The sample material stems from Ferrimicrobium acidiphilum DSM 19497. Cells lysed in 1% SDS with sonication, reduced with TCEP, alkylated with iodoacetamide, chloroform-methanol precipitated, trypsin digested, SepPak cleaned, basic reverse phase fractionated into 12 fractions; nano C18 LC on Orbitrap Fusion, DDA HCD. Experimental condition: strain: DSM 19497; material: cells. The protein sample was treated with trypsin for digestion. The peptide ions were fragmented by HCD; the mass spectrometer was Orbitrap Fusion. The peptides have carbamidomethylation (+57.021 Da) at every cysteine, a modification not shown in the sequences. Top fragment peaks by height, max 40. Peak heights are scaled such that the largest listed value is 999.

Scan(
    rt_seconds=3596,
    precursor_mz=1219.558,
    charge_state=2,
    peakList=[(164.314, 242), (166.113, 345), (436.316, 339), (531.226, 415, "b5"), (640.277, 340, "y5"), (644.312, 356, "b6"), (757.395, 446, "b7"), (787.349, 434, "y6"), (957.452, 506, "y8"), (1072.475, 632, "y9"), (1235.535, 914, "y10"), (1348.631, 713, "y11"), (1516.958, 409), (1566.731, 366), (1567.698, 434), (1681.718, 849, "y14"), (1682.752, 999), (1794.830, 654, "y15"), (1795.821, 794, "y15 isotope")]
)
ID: MGDVQLIDSMLYDGLFCAFDK
Posterior probability: 90%
Could also be: none
PTMs: only the fixed ones | Formula: C108H164N24O34S3 | Intensity explained: 69% | Cleavages seen: 9 of 20 | Protein: Probable acetyl-CoA acetyltransferase (FEAC_16510, A0A0D8FTW0) | Location: 134-154